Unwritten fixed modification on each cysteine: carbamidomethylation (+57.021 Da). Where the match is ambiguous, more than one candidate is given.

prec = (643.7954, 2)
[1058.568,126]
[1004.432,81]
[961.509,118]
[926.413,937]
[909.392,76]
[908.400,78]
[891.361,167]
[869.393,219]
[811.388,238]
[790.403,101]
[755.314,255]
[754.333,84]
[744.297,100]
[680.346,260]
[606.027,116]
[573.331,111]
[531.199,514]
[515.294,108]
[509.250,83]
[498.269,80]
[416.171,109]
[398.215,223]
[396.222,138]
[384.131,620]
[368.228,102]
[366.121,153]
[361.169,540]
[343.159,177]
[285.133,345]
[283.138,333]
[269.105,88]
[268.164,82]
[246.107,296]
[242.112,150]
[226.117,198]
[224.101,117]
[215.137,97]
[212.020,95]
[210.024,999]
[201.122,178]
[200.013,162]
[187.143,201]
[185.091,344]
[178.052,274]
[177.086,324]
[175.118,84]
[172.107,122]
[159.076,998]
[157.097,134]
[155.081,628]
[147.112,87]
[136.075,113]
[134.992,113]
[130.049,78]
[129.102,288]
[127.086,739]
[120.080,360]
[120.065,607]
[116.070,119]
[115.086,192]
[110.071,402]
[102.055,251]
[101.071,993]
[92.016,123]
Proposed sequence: GPQLFHMDPSGT
Match confidence: 0.99
Lower-ranked matches: none in contention
Molecular formula: C56H83N15O18S | Intensity explained: 70% | Backbone bonds with an ion: 9 of 11 | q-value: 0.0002 | Organism: Homo sapiens | Precursor neutral mass: 1285.576 Da | Peptide ends: one end was not made by the enzyme
Matched peaks: [(120.065, "y1"), (177.086, "y2"), (361.169, "y4"), (744.297, "y7"), (891.361, "y8"), (155.081, "b2"), (283.138, "b3"), (396.222, "b4"), (680.346, "b6"), (811.388, "b7"), (926.413, "b8"), (102.055, "y1-H2O"), (159.076, "y2-H2O"), (246.107, "y3-H2O"), (343.159, "y4-H2O"), (908.400, "b8-H2O"), (909.392, "b8-NH3"), (127.086, "a2"), (368.228, "a4"), (157.097, "PS-CO internal"), (185.091, "PS internal"), (224.101, "PSG-H2O internal"), (226.117, "PQ internal"), (242.112, "PSG internal"), (269.105, "HM internal"), (285.133, "FH internal"), (384.131, "HMD internal"), (398.215, "LFH internal"), (416.171, "FHM internal"), (531.199, "FHMD internal"), (101.071, "imm(Q)"), (110.071, "imm(H)"), (120.080, "imm(F)")]

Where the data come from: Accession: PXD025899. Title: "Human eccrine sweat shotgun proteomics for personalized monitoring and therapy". Organism of origin: Homo sapiens. Acetonitrile protein precipitation, DTT/iodoacetamide, two-step trypsin digestion, C18 ZipTip desalting, MassPREP digest standard spike; nanoLC M-Class HSS T3 C18 180 min gradient, Q Exactive Plus, positive DDA top10; pooled libraries in split m/z ranges. Sample details: material: eccrine sweat; clinical group: healthy. The sample was digested using trypsin. Which instrument? Q Exactive Plus. These are deconvoluted peaks, so an ion of higher charge, the precursor included, can appear at its 1+ m/z.